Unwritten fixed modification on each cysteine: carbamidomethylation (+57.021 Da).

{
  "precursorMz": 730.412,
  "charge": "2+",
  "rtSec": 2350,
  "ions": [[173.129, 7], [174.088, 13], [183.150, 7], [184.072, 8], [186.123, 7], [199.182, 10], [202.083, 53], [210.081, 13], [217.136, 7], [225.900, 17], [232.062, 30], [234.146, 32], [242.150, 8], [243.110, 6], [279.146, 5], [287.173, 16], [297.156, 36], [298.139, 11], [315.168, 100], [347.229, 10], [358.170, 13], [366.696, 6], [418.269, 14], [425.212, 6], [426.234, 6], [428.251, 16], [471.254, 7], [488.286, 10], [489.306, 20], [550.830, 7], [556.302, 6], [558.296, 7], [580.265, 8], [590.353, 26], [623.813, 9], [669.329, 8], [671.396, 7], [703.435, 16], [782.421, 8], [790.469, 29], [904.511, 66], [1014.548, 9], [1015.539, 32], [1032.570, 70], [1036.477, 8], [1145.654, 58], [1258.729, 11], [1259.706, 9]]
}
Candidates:
1. NSLLQNSLTAAISK (confidence 0.99)
Monoisotopic mass: 1458.8042 Da; Bond coverage: 11 of 13; Observed mass: 1458.809 Da; Residues whose order the peaks leave open: N1-S2, S13-K14
Ion assignments:
- a2, 174.09
- b2-H2O, 184.07
- b2, 202.08
- y2, 234.15
- int LQ, 242.15
- int QN, 243.11
- a3, 287.17
- b3-H2O, 297.16
- b3-NH3, 298.14
- b3, 315.17
- y3, 347.23
- y4, 418.27
- b4, 428.25
- y5, 489.31
- b5, 556.30
- y6, 590.35
- y7, 703.44
- y8, 790.47
- y9, 904.51
- y10-H2O, 1014.55
- y10-NH3, 1015.54
- y10, 1032.57
- y11, 1145.65
- y12, 1258.73

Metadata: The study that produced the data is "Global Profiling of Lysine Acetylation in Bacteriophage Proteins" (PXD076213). The study profiles lysine acetylation across the proteome of the Acinetobacter baumannii phage vB_AbaM_DLP3. It compares purified phage particles with phage-infected host cells sampled 15 minutes after infection, and tests several protein solubilisation methods (urea, RapiGest, deoxycholate) to improve coverage. Proteolytic enzyme: trypsin. Instrument: Q Exactive HF; fragmentation: HCD.